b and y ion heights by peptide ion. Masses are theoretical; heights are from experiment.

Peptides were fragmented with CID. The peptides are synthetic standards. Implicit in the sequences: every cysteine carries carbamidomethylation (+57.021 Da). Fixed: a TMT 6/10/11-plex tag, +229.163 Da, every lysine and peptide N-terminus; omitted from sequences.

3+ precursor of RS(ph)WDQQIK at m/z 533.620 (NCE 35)
m/z 188.642 (1) (y1^2)
m/z 277.138 (8) (b2^2)
m/z 370.178 (3) (b3^2)
m/z 373.242 (4) (y4^2)
m/z 376.276 (30) (y1)
m/z 386.271 (4) (b1)
m/z 427.692 (100) (b4^2)
m/z 430.756 (2) (y5^2)
m/z 489.360 (32) (y2)
m/z 491.721 (31) (b5^2)
m/z 523.795 (8) (y6^2)
m/z 555.750 (29) (b6^2)
m/z 612.292 (13) (b7^2)
m/z 617.418 (18) (y3)
m/z 739.349 (2) (b3)
m/z 745.477 (43) (y4)
m/z 854.376 (6) (b4)
m/z 860.504 (3) (y5)
m/z 1046.583 (3) (y6)

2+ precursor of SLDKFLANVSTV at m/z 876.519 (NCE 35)
m/z 317.202 (2) (b1)
m/z 430.286 (3) (b2)
m/z 545.313 (43) (b3)
m/z 581.865 (25) (b6^2)
m/z 590.314 (1) (y6)
m/z 617.384 (21) (b7^2)
m/z 674.405 (100) (b8^2)
m/z 723.940 (95) (b9^2)
m/z 767.456 (89) (b10^2)
m/z 817.980 (21) (b11^2)
m/z 850.467 (2) (y8)
m/z 902.571 (7) (b4)
m/z 1049.640 (8) (b5)
m/z 1162.724 (12) (b6)
m/z 1207.725 (32) (y9)
m/z 1233.761 (10) (b7)
m/z 1322.752 (2) (y10)
m/z 1347.804 (4) (b8)
m/z 1435.836 (2) (y11)
m/z 1446.872 (3) (b9)

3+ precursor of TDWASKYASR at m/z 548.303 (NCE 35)
m/z 175.119 (2) (y1)
m/z 331.218 (2) (b1)
m/z 427.258 (3) (y5^2)
m/z 446.245 (43) (b2)
m/z 470.774 (3) (y6^2)
m/z 496.251 (2) (y4)
m/z 506.293 (3) (y7^2)
m/z 574.329 (16) (b6^2)
m/z 599.333 (100) (y8^2)
m/z 632.324 (4) (b3)
m/z 655.861 (13) (b7^2)
m/z 656.846 (6) (y9^2)
m/z 691.379 (11) (b8^2)
m/z 703.361 (2) (b4)
m/z 734.895 (20) (b9^2)

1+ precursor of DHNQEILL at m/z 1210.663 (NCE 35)
m/z 345.197 (1) (b1)
m/z 482.256 (5) (b2)
m/z 596.299 (8) (b3)
m/z 724.358 (14) (b4)
m/z 853.400 (62) (b5)
m/z 866.473 (14) (y7)
m/z 966.484 (86) (b6)
m/z 1079.568 (100) (b7)

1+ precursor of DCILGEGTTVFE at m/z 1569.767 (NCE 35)
m/z 505.228 (26) (b2)
m/z 618.312 (51) (b3)
m/z 731.396 (68) (b4)
m/z 788.417 (36) (b5)
m/z 917.460 (100) (b6)
m/z 974.481 (23) (b7)
m/z 1075.529 (34) (b8)
m/z 1176.577 (39) (b9)
m/z 1225.577 (1) (y11)
m/z 1275.645 (43) (b10)
m/z 1422.714 (16) (b11)

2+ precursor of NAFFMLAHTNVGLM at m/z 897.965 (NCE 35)
m/z 344.213 (1) (b1)
m/z 415.250 (3) (b2)
m/z 533.275 (1) (y5)
m/z 562.319 (6) (b3)
m/z 581.307 (13) (b8^2)
m/z 617.310 (2) (y11^2)
m/z 631.831 (15) (b9^2)
m/z 634.323 (2) (y6)
m/z 688.853 (27) (b10^2)
m/z 709.387 (8) (b4)
m/z 738.387 (75) (b11^2)
m/z 766.898 (100) (b12^2)
m/z 771.382 (9) (y7)
m/z 823.440 (72) (b13^2)
m/z 840.428 (16) (b5)
m/z 842.419 (7) (y8)
m/z 953.512 (21) (b6)
m/z 955.503 (3) (y9)
m/z 1024.549 (41) (b7)
m/z 1086.543 (2) (y10)
m/z 1161.608 (10) (b8)
m/z 1233.612 (2) (y11)
m/z 1262.655 (5) (b9)
m/z 1380.680 (1) (y12)

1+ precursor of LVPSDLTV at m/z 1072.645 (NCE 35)
m/z 343.254 (16) (b1)
m/z 442.323 (55) (b2)
m/z 626.407 (3) (b4)
m/z 631.330 (13) (y6)
m/z 730.398 (8) (y7)
m/z 741.434 (100) (b5)
m/z 854.518 (30) (b6)
m/z 955.566 (31) (b7)

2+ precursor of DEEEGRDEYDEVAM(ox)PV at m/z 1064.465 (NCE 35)
m/z 345.197 (5) (b1)
m/z 474.240 (3) (b2)
m/z 595.262 (2) (b8^2)
m/z 603.282 (5) (b3)
m/z 732.325 (9) (b4)
m/z 734.307 (42) (b10^2)
m/z 789.346 (2) (b5)
m/z 798.829 (23) (b11^2)
m/z 848.363 (17) (b12^2)
m/z 883.881 (42) (b13^2)
m/z 945.448 (3) (b6)
m/z 957.399 (100) (b14^2)
m/z 1005.925 (3) (b15^2)
m/z 1189.517 (3) (b8)
m/z 1352.580 (3) (b9)
m/z 1396.605 (3) (y12)
m/z 1467.607 (16) (b10)
m/z 1596.650 (3) (b11)
m/z 1695.718 (5) (b12)
m/z 1766.755 (8) (b13)
m/z 1783.733 (3) (y15)
m/z 1913.791 (5) (b14)

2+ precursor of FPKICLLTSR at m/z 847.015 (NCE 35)
m/z 363.199 (2) (y3)
m/z 375.202 (2) (y6^2)
m/z 377.239 (34) (b1)
m/z 474.291 (1) (b2)
m/z 476.283 (3) (y4)
m/z 552.836 (8) (b5^2)
m/z 589.367 (3) (y5)
m/z 609.378 (10) (b6^2)
m/z 610.373 (1) (y8^2)
m/z 658.900 (89) (y9^2)
m/z 665.920 (22) (b7^2)
m/z 716.444 (18) (b8^2)
m/z 749.397 (10) (y6)
m/z 759.960 (14) (b9^2)
m/z 831.549 (16) (b3)
m/z 862.482 (7) (y7)
m/z 944.633 (5) (b4)
m/z 1104.664 (2) (b5)
m/z 1217.748 (5) (b6)
m/z 1219.739 (4) (y8)
m/z 1316.792 (100) (y9)
m/z 1330.832 (7) (b7)
m/z 1431.880 (4) (b8)
m/z 1518.912 (10) (b9)

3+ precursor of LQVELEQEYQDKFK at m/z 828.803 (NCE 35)
m/z 343.254 (13) (b1)
m/z 376.276 (17) (y1)
m/z 440.805 (100) (y3^2)
m/z 471.313 (23) (b2)
m/z 498.318 (5) (y4^2)
m/z 523.344 (18) (y2)
m/z 562.347 (9) (y5^2)
m/z 570.381 (17) (b3)
m/z 643.879 (46) (y6^2)
m/z 699.424 (38) (b4)
m/z 708.400 (10) (y7^2)
m/z 772.430 (24) (y8^2)
m/z 812.508 (18) (b5)
m/z 836.951 (5) (y9^2)
m/z 880.602 (23) (y3)
m/z 893.493 (29) (y10^2)
m/z 941.551 (32) (b6)
m/z 958.014 (28) (y11^2)
m/z 981.533 (23) (b12^2)
m/z 995.629 (13) (y4)
m/z 1007.549 (33) (y12^2)
m/z 1055.067 (17) (b13^2)
m/z 1069.609 (10) (b7)
m/z 1071.578 (31) (y13^2)
m/z 1123.688 (9) (y5)
m/z 1198.652 (22) (b8)
m/z 1286.751 (6) (y6)
m/z 1361.715 (5) (b9)
m/z 1415.793 (3) (y7)
m/z 1489.774 (3) (b10)
m/z 1604.801 (28) (b11)
m/z 1672.895 (1) (y9)
m/z 1785.979 (1) (y10)